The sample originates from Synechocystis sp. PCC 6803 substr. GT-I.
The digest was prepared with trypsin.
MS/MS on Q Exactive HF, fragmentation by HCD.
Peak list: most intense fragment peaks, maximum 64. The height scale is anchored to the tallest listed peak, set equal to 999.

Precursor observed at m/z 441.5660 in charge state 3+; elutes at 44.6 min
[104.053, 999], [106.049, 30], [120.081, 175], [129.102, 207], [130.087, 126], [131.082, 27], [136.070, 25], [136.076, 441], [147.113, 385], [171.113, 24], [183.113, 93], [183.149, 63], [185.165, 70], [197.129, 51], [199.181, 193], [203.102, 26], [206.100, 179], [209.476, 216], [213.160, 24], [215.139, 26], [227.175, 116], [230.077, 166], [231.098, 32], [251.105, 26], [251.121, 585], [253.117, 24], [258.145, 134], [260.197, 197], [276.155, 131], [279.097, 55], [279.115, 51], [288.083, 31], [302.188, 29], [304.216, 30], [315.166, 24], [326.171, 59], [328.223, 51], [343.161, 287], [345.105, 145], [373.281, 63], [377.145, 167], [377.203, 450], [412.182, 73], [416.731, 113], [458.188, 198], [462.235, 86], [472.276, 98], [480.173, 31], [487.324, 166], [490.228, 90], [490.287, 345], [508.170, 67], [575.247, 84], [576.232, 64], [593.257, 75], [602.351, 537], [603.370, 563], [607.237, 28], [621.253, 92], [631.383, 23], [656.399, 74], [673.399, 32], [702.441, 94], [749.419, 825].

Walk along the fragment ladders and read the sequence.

With a charge of 3+, the precursor at m/z 441.5660 amounts to 1321.676 Da as a neutral molecule.

y series | from C-terminus | start H2O + H+ (19.018):
y1 147.113: +128.095 = K
y2 276.155: +129.042 = E
y3 377.203: +101.048 = T
y4 490.287: +113.084 = L/I
y5 603.370: +113.083 = L/I
y6 702.441: +99.071 = V
Step from the final y ion to the whole peptide (MH+): 620.24 = a gap, not read here

For the b series, read from the N-terminus and start from a proton (1.007):
b2 171.113: +170.106 = a mass that would fit A + V, or G + L/I
b4 343.161: +172.048 = a mass that would fit D + G
b5 458.188: +115.027 = D
b6 621.253: +163.065 = Y

Putting the steps together: (170.106 Da)(172.048 Da)DYVLLTEK. This is not a full sequence. Read L as L or I.

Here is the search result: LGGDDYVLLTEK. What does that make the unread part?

- LG: calculated 170.106, observed 170.106
- GD: calculated 172.048, observed 172.048
Its calculated mass is 1321.677 Da, and the precursor gives 1321.676.

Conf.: very strong
Assignments: 147.113 y1; 276.155 y2; 377.203 y3; 490.287 y4; 603.370 y5; 302.188 y5++; 702.441 y6; 171.113 b2; 343.161 b4; 458.188 b5; 621.253 b6; 129.102 y1-H2O; 130.087 y1-NH3; 258.145 y2-H2O; 472.276 y4-H2O; 315.166 a4; 593.257 a6; 230.077 internal-GGD; 288.083 internal-GDD; 328.223 internal-LLT; 345.105 internal-GGDD; 136.076 immonium Y